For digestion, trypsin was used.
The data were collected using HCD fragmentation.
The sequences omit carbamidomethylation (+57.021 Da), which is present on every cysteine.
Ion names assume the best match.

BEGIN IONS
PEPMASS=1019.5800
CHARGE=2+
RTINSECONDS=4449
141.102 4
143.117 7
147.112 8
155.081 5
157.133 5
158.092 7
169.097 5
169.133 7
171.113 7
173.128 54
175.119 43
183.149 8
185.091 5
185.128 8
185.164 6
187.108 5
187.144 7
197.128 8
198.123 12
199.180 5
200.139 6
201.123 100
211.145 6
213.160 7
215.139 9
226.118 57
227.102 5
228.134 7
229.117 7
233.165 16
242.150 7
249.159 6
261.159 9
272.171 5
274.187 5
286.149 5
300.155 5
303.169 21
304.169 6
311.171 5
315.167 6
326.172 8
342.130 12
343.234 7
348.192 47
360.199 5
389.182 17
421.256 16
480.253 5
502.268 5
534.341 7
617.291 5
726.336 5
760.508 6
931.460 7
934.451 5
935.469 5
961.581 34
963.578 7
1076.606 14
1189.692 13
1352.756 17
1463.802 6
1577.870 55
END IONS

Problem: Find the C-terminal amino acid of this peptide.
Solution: Residue: arginine (R).

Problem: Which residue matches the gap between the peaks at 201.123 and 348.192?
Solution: The gap is 147.069, which matches phenylalanine (F), residue mass 147.068.

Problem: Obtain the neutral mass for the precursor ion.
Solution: With 1.00728 as the proton mass, (m/z − 1.00728) × 2 = 2037.145 Da.

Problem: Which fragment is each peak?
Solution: 158.092 is y1-NH3 | 173.128 is a2 | 175.119 is y1 | 183.149 is int. IP-CO | 198.123 is int. PQ-CO | 200.139 is int. NL-CO | 201.123 is b2 | 211.145 is int. IP | 226.118 is int. PQ | 228.134 is int. NL | 229.117 is int. LD | 233.165 is int. LF-CO | 261.159 is int. LF | 274.187 is y2 | 315.167 is int. SNL | 348.192 is b3 | 389.182 is int. PQY | 421.256 is y3 | 502.268 is int. IPQY | 534.341 is y4 | 617.291 is int. PQYLD | 760.508 is y6 | 961.581 is y8 | 1076.606 is y9 | 1189.692 is y10 | 1352.756 is y11 | 1577.870 is y13

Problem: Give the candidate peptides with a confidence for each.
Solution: SLFIPQYLDSNLIIFVR
Posterior probability: 90%

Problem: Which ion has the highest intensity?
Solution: For m/z 201.123, the assignment is b2: the first 2 residues (SL), charge 1+.

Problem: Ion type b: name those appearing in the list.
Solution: b2 and b3.